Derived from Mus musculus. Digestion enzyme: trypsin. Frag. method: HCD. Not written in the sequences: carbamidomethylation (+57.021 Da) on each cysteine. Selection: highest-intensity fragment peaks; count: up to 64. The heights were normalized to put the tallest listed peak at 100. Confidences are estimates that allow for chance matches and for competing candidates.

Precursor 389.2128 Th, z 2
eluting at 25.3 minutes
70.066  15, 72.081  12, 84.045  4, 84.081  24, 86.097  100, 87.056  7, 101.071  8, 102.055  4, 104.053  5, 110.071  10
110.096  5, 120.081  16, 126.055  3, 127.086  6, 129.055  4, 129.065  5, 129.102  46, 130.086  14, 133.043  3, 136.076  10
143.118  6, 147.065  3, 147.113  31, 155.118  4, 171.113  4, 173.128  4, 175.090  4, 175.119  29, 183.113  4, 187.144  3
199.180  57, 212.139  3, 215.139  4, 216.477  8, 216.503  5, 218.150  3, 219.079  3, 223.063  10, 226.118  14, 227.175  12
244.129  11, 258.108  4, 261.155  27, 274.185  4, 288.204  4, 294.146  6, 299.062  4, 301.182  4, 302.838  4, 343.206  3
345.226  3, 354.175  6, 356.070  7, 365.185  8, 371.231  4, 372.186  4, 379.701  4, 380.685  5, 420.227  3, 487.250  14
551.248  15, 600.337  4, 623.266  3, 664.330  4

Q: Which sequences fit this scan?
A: LLADAM[+15.9949]K - secure, 99%

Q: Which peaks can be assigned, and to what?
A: immonium K-NH3 84.081; immonium L/I 86.097; immonium M 104.053; y1-H2O 129.102; y1-NH3 130.086; y1 147.113; a2 199.180; b2 227.175; int ADA 258.108; y2 294.146; y3 365.185; y5-CH4SO 487.250; y5 551.248; y6-CH4SO 600.337; y6 664.330

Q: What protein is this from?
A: Angiotensin-converting enzyme (Ace, P09470), residues 1171 to 1177.

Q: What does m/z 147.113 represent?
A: The peak at m/z 147.113 belongs to y1, i.e. the last residue (K), charge 1+.

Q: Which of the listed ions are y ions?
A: y1, y2, y3, y5 and y6.